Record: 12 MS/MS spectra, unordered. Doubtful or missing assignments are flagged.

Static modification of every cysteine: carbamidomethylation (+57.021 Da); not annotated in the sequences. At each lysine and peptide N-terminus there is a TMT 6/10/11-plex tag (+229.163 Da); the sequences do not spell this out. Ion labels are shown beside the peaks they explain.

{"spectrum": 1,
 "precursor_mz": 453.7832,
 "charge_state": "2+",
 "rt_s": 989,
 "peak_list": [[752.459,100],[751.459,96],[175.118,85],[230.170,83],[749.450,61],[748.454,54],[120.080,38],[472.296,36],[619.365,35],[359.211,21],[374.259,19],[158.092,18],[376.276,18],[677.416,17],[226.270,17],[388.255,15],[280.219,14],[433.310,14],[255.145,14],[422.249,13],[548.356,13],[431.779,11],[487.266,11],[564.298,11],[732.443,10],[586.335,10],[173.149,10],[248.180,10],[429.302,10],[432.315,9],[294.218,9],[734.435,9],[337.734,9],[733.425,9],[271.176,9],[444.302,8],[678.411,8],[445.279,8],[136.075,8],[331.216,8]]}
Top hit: unassigned

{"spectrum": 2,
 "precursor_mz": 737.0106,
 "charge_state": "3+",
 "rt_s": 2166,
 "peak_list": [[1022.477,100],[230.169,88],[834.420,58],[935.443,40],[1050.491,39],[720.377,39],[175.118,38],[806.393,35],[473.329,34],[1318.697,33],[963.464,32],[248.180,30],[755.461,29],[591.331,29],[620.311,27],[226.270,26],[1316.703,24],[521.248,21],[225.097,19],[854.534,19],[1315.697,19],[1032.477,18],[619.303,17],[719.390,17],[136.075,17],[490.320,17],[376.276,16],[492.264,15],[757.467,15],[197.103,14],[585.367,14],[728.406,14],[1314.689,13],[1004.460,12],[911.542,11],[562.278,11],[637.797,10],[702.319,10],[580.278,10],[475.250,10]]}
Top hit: none found

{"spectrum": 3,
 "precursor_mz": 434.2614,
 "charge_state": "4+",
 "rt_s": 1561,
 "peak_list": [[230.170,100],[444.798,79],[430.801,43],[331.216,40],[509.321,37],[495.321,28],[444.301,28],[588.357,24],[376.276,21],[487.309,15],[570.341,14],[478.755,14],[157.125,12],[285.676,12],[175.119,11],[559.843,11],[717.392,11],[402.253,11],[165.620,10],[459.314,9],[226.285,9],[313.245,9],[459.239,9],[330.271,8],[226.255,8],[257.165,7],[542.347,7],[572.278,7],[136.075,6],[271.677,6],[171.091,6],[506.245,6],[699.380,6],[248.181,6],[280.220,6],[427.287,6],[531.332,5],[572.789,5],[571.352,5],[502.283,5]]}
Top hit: none found

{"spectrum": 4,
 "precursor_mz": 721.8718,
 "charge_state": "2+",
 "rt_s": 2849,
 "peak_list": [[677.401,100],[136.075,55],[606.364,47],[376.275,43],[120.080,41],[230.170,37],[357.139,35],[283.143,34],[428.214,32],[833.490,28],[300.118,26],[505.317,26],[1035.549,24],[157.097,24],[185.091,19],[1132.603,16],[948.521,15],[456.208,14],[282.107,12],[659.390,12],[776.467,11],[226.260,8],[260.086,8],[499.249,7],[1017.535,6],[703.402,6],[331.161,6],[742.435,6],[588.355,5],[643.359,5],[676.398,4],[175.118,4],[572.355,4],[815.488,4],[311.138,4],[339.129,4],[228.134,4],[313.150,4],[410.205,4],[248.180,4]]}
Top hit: none found

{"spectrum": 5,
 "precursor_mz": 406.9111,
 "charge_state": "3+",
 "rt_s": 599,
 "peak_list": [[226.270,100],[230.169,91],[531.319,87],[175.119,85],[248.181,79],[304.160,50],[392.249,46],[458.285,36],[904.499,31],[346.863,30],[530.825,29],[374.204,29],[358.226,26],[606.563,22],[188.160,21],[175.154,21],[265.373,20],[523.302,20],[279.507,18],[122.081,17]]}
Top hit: unidentified

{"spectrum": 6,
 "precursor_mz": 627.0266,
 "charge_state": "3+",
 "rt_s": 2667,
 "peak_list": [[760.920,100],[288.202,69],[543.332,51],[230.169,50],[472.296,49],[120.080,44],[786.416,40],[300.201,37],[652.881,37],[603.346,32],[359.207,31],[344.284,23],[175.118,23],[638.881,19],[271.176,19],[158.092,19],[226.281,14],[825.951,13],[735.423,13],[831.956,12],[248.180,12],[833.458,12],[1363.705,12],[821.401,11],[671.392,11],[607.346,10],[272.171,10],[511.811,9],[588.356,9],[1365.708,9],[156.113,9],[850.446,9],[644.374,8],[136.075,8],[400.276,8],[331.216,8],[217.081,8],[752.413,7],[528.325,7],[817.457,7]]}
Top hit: no confident match

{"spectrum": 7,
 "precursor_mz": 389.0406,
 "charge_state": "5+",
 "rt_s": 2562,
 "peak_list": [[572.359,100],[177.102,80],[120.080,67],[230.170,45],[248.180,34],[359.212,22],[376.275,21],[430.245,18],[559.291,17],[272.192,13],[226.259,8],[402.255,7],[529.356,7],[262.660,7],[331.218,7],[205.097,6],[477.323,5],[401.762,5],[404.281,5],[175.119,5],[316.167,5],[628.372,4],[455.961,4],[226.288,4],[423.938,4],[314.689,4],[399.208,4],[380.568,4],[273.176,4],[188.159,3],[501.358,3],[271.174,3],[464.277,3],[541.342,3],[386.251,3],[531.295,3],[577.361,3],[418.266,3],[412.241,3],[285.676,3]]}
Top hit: none found

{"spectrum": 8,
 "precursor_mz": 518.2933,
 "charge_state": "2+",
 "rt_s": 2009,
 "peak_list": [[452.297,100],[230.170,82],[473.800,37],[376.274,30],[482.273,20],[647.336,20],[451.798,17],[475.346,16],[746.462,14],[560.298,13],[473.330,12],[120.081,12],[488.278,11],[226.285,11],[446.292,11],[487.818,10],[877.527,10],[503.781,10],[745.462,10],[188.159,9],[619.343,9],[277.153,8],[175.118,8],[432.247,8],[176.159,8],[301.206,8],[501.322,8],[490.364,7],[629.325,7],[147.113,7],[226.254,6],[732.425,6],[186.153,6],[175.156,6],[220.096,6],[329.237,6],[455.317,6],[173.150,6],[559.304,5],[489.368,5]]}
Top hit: unassigned

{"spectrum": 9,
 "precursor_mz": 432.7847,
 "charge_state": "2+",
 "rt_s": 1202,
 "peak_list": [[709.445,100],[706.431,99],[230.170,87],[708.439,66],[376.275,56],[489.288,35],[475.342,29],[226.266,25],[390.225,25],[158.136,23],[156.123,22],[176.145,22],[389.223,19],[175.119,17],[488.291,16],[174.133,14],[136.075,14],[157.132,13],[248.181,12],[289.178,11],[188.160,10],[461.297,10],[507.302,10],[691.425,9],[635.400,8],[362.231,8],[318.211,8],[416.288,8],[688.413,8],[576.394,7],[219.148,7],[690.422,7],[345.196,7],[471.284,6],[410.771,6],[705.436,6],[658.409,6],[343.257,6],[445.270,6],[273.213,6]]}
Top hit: no peptide assigned

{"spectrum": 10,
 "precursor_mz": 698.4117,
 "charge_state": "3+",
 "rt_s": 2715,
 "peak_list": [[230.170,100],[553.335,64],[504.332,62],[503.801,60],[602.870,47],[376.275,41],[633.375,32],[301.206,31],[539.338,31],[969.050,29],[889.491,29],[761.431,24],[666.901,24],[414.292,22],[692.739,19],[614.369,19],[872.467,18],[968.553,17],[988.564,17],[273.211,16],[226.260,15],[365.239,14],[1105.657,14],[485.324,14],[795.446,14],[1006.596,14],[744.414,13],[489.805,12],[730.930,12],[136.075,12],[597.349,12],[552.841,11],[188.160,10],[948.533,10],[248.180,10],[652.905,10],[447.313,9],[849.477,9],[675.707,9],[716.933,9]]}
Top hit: unknown

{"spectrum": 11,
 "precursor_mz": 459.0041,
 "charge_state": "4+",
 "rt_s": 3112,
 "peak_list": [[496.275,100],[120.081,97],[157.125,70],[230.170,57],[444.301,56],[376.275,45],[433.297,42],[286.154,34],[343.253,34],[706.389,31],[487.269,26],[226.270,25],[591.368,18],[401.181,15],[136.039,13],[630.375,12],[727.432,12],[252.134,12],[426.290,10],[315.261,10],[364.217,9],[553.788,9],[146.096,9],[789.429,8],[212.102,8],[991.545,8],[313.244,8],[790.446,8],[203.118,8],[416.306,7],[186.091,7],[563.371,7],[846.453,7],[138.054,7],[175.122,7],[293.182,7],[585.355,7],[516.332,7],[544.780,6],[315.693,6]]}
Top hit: no peptide assigned

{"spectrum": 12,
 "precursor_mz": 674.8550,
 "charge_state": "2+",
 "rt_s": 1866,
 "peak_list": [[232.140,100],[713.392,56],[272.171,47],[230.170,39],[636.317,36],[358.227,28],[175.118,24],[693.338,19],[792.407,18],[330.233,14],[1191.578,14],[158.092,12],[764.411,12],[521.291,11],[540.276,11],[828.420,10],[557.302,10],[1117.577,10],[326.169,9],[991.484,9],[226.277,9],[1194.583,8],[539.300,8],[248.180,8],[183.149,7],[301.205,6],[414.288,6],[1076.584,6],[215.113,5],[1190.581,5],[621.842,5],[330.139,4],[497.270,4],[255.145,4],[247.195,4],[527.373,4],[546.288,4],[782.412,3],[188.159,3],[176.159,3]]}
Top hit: no confident match

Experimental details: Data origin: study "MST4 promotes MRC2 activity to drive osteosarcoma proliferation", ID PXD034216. Material from Homo sapiens was analysed. Sample conditions: strain: SaOS-2; material: osteosarcoma cells; tmt mix: MST4 overexpression and empty vector control, three replicates each. Peptides were generated by digestion with trypsin. The measurements used Orbitrap Fusion as the mass spectrometer and HCD for fragmentation.